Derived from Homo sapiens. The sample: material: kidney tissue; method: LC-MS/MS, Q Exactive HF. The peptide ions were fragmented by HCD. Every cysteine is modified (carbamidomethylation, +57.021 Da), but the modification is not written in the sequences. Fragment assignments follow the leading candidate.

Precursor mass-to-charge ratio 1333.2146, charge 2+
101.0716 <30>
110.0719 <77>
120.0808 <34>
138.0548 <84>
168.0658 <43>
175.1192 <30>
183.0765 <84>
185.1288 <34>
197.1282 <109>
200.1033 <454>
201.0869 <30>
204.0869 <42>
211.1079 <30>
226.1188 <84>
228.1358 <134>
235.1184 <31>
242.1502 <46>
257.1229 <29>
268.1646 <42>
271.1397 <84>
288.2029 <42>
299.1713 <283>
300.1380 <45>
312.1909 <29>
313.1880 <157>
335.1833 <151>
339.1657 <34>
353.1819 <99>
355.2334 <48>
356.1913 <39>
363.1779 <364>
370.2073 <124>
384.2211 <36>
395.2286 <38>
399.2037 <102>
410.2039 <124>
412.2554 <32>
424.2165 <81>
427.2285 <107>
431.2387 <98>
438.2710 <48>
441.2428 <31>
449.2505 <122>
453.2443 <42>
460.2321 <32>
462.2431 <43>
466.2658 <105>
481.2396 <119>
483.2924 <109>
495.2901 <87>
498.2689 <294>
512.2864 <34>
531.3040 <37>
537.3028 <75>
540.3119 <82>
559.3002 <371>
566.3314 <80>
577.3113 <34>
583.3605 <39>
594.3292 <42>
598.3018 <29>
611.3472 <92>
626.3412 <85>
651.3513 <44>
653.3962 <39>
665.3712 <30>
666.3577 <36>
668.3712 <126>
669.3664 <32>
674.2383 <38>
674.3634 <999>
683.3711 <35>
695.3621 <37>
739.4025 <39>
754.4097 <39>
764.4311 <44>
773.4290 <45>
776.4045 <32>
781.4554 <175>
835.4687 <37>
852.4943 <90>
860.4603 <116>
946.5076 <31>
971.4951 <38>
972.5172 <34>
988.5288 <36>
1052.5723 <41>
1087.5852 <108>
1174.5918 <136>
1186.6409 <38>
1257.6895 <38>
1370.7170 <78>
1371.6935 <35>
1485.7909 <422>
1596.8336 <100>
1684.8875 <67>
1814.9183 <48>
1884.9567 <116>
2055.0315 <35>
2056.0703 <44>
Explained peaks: immonium Q at 101.0716 | immonium H at 110.0719 | b2-NH3 at 183.0765 | AL internal at 185.1288 | y2-H2O at 197.1282 | b2 at 200.1033 | AE internal at 201.0869 | QP internal at 226.1188 | QV internal at 228.1358 | HP internal at 235.1184 | ALG internal at 242.1502 | b3 at 299.1713 | PMA internal at 300.1380 | y3 at 312.1909 | QAL internal at 313.1880 | ALGL internal at 355.2334 | QVQ internal at 356.1913 | PGAH internal at 363.1779 | QALG internal at 370.2073 | PMAV internal at 399.2037 | b4-NH3 at 410.2039 | VQAL internal at 412.2554 | b4 at 427.2285 | y4-H2O at 431.2387 | y4 at 449.2505 | PGAHP internal at 460.2321 | b5-NH3 at 481.2396 | b5 at 498.2689 | PGAHPV internal at 559.3002 | y6 at 577.3113 | b6-NH3 at 594.3292 | b6 at 611.3472 | b7-NH3 at 651.3513 | b7 at 668.3712 | y7 at 674.3634 | b8-NH3 at 764.4311 | y8 at 773.4290 | b8 at 781.4554 | b9-NH3 at 835.4687 | b9 at 852.4943 | y9 at 860.4603 | y10-NH3 at 971.4951 | y10 at 988.5288 | b11 at 1052.5723 | y11 at 1087.5852 | y12 at 1186.6409 | y13 at 1257.6895 | y14-H2O at 1370.7170 | y14-NH3 at 1371.6935 | y15 at 1485.7909 | y16-NH3 at 1596.8336 | y17 at 1684.8875 | y19 at 1884.9567
Match: AQVQALGLAEAQPMAVVQSVPGAHPVP [almost certain]
PTMs: none
Theoretical neutral mass: 2664.4058 Da
Precursor mass error: +3.3 ppm
Share of listed intensity explained: 72%
Bonds covered: 21 of 26
Source protein: Protein PML (PML, P29590)
Protein positions: 427-453